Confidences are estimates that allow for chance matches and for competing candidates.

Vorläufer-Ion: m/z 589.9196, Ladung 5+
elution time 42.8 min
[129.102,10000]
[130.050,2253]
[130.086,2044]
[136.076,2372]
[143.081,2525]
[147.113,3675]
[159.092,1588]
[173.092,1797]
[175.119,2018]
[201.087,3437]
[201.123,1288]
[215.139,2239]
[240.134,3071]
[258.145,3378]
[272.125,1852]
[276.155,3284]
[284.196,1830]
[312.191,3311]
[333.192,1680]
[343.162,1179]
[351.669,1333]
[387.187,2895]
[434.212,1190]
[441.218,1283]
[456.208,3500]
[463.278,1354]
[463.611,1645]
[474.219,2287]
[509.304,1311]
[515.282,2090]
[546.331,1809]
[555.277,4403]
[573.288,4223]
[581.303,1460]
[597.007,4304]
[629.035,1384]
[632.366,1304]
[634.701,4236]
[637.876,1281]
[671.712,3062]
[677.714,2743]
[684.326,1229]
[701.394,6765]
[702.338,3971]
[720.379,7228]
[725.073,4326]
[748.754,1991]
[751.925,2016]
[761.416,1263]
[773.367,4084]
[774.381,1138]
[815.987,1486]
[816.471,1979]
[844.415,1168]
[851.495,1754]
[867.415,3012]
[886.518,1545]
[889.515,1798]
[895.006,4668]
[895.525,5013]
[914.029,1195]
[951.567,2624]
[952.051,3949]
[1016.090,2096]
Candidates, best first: {"(+42.01)-SEKSVEAAAELSAKDLKEKKEKVEEK": "confident, 99%"}
Mods: acetylation on the N-terminus; Molecular formula: C126H217N33O47; Monoisotopic mass: 2944.5605 Da; Mass error: +0.4 ppm; From protein: Parathymosin (PTMS, P20962); Position in protein: 2-27; Protein's organism: Homo sapiens
Identified fragments:
y1-H2O: 129.102
y18^3: 701.394
y15^2: 895.006
b5-H2O: 555.277
y19^3: 725.073
y15^3: 597.007
y16^3: 634.701
b5: 573.288
b7: 773.367
b6: 702.338
y1: 147.113
b4-H2O: 456.208
internal-EA: 201.087
y2-H2O: 258.145
y2: 276.155
b3: 387.187
y17^3: 677.714
internal-AA: 143.081
b4: 474.219
b1: 130.050
internal-EKKE: 515.282
y1-NH3: 130.086
y12^2: 751.925
y20^3: 748.754
internal-EAA: 272.125
internal-EA-CO: 173.092
y14^2: 851.495
y11^3 M+1: 463.611
y11^3: 463.278
b6^2: 351.669
y8^2: 509.304
y5: 632.366
internal-LS: 201.123
y10^2: 637.876
b6-H2O: 684.326
internal-EAAA: 343.162
b8: 844.415

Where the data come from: The sample was sourced from Homo sapiens. Sample conditions: clinical group: histologically normal; time: fetal; material: gut; extract: basic reversed-phase peptide fractionation; method: basic reversed-phase fractionation, LTQ Orbitrap Elite; fraction: 18. Digestion protease: trypsin. Dissociation method: HCD.